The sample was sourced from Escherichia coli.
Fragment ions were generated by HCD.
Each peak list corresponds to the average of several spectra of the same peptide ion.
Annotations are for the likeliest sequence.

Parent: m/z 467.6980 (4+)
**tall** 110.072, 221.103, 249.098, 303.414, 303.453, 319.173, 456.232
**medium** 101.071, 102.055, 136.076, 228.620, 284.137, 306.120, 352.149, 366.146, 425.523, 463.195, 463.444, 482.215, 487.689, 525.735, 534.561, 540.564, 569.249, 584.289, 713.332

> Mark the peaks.
319.17: y3 +GSR; 456.23: y4 +H; 228.62: y4^2; 584.29: y5 +Q; 713.33: y6 +E; 482.22: y8^2 +SY; 525.74: y9^2 +S; 569.25: y10^2 +S; 425.52: y11^3 +H; 540.56: y16^3; 249.10: b2 +Q(-17.03)H; 306.12: b3 +G; 366.15: b8^2; 284.14: y5-NH3^2; 487.69: b11-H2O^2; 221.10: a2; 463.20: p-H2O^4; 463.44: p-NH3^4; 101.07: imm. Q; 102.06: imm. E; 110.07: imm. H; 136.08: imm. Y

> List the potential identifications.
Q(-17.03)HGSGSGHSSSYEQHGSR
Match probability: 99%

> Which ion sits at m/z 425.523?
The peak at m/z 425.523 comes from y11^3, that is, the last 11 residues (HSSSYEQHGSR), charge 3+.